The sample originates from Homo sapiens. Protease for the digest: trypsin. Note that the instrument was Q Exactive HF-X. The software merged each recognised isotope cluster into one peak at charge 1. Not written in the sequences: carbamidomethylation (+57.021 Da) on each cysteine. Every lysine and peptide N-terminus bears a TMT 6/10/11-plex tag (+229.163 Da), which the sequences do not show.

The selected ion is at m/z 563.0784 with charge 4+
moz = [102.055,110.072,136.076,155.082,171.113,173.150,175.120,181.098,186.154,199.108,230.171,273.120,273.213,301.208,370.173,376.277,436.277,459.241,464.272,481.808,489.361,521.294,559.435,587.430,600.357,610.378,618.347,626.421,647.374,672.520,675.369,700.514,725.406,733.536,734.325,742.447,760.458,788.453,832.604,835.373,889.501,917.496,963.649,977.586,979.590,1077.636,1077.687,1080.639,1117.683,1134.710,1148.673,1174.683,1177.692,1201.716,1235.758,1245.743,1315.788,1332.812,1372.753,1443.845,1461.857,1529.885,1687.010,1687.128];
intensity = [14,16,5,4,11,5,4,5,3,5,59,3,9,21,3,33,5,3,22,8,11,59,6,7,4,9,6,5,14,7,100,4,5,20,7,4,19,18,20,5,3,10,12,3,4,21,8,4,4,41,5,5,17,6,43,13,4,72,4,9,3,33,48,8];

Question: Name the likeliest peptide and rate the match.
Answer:
1. AYGPGIEPTGNMVKK | 0.99

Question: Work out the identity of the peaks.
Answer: Imm-E = 102.055, Imm-Y = 136.076, int(GP) = 155.082, int(GI) = 171.113, int(PT-H2O) = 181.098, int(PT) = 199.108, intact tag = 230.171, int(TGN) = 273.120, a1 = 273.213, b1 = 301.208, int(PTGN) = 370.173, y1 = 376.277, a2 = 436.277, b2 = 464.272, b3 = 521.294, b4 = 618.347, a5 = 647.374, b5 = 675.369, y2 = 733.536, a6 = 760.458, b6 = 788.453, y3 = 832.604, a7 = 889.501, b7 = 917.496, y4 = 963.649, y5 = 1077.687, y6-NH3 = 1117.683, y6 = 1134.710, y7 = 1235.758, y8-NH3 = 1315.788, y8 = 1332.812, y9-H2O = 1443.845, y9 = 1461.857

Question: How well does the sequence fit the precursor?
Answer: The computed m/z is 563.0787; the error is therefore -0.6 ppm.

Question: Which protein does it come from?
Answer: Filamin-A (FLNA, P21333), residues 286 to 300.

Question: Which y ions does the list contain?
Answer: y1, y2, y3, y4, y5, y6, y7, y8 and y9.